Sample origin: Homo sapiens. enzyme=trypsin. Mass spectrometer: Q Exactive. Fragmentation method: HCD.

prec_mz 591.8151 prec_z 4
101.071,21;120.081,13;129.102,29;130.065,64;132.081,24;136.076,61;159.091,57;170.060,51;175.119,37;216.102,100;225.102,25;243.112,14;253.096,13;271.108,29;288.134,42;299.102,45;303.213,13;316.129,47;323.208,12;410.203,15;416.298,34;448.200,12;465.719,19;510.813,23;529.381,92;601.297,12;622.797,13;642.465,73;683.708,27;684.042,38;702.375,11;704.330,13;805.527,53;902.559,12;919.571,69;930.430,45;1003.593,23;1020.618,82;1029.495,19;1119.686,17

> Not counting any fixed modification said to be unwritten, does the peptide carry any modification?
No, none.

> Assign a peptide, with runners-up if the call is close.
WEPPKYDGGSQVTNYILLKR
Confidence: high, 99%
Other candidates: none close

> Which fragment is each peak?
529.381	y4
1020.618	y8
642.465	y5
919.571	y7
136.076	imm(Y)
159.091	imm(W)
805.527	y6
316.129	b2
288.134	a2
684.042	y18(3+) M+1
175.119	y1
416.298	y3
683.708	y18(3+)
510.813	y8(2+)
1003.593	y8-17
101.071	imm(Q)
1119.686	y9
303.213	y2
323.208	PPK internal
601.297	PPKYD internal

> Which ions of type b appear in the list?
b2.

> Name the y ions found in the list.
y1, y2, y3, y4, y5, y6, y7, y8, y9 and y18.

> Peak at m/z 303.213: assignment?
m/z 303.213 is labelled y2, which refers to the last 2 residues (KR), charge 1+.

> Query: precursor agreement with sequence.
Expected m/z 591.8141; deviation +1.7 ppm.